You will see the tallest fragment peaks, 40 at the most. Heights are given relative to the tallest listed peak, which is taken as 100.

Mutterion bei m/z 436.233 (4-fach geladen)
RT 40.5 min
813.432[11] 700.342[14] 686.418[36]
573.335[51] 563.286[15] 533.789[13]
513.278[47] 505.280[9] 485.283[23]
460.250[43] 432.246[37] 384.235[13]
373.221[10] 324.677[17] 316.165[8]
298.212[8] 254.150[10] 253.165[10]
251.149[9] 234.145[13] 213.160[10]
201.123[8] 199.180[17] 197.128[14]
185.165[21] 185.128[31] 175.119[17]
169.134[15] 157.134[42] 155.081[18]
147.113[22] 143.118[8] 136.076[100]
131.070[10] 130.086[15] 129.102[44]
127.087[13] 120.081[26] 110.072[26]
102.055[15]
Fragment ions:
147.113: y1
234.145: y2
432.246: y4
563.286: y5
700.342: y6
813.432: y7
505.280: y9(2+)
533.789: y10(2+)
384.235: b3
513.278: b4
129.102: y1-H2O
130.086: y1-NH3
253.165: b2-NH3
127.087: b2-NH3(2+)
485.283: a4
155.081: internal-GP
169.134: internal-PV-CO
185.165: internal-VL-CO
197.128: internal-PV
213.160: internal-VL
251.149: internal-LH
254.150: internal-GPV
102.055: Imm-E
110.072: Imm-H
136.076: Imm-Y
Best match: LRNEYGPVLHMPTSK (confidence 0.99)
Modifications: none | Explained intensity: 62% | Bond coverage: 10 of 14 | Protein match: Pleiotropic regulator 1 (PLRG1, O43660) | Location: 48-62 | Stretches of unproven order: L1-N3, P7-V8, P12-T13

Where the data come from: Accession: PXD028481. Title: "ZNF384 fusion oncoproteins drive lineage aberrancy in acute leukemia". The sample comes from Homo sapiens. The study investigates how ZNF384 fusion oncoproteins drive lineage-ambiguous acute leukemia. Here, RIME (rapid immunoprecipitation mass spectrometry of endogenous proteins) identifies chromatin-bound interaction partners of ZNF384 fusion proteins and wild-type ZNF384 compared with empty-vector controls, in triplicate. Conditions of this sample: extract: RIME chromatin immunoprecipitation. Digested with trypsin. Instrument: Q Exactive, HCD.